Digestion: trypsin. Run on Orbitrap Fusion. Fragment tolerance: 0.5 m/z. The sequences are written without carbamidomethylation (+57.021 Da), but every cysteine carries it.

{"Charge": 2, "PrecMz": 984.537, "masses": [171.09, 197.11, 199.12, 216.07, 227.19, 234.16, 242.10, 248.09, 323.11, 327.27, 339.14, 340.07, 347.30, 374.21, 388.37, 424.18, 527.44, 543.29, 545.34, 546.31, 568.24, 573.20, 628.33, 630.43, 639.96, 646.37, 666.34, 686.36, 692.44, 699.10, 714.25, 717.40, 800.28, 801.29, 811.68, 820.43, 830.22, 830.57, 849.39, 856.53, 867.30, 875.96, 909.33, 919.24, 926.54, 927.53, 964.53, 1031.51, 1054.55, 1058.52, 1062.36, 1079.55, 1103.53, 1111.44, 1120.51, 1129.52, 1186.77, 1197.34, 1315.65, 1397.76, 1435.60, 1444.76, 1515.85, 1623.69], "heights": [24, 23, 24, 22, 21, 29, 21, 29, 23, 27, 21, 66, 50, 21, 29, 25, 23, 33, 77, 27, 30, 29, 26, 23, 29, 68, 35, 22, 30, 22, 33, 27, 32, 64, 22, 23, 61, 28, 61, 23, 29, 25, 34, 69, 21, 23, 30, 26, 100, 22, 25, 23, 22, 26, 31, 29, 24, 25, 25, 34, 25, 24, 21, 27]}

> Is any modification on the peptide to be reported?
No.

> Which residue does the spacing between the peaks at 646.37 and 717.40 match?
Peak-to-peak difference 71.03; matches alanine (A), residue mass 71.04.

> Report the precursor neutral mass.
Computed: 1967.059 Da. Method: (m/z − 1.00728) × 2.

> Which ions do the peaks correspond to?
545.34 is y(5), 646.37 is y(6), 340.07 is b(3), 347.30 is y(3), 1120.51 is b(10)-H2O, 234.16 is y(2), 830.57 is y(8), 717.40 is y(7), 546.31 is y(5) isotope, 628.33 is y(6)-H2O, 1315.65 is y(12), 1444.76 is y(13), 1186.77 is y(11), 323.11 is b(3)-NH3, 527.44 is y(10)-H2O 2+ or y(5)-H2O, 927.53 is y(17) 2+, 216.07 is y(2)-H2O, 1515.85 is y(14), 926.54 is y(9)-NH3

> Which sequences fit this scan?
NPQLAEEDKILATPTLSK
Confidence in the match: 0.99

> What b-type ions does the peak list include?
b3.

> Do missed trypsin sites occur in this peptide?
1, on the C-terminal side of K9.

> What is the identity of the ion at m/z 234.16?
m/z 234.16 = y(2); the last 2 residues (SK), charge 1+.

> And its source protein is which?
Circadian clock oscillator protein KaiB (kaiB, Q10Y25), residues 50 to 67.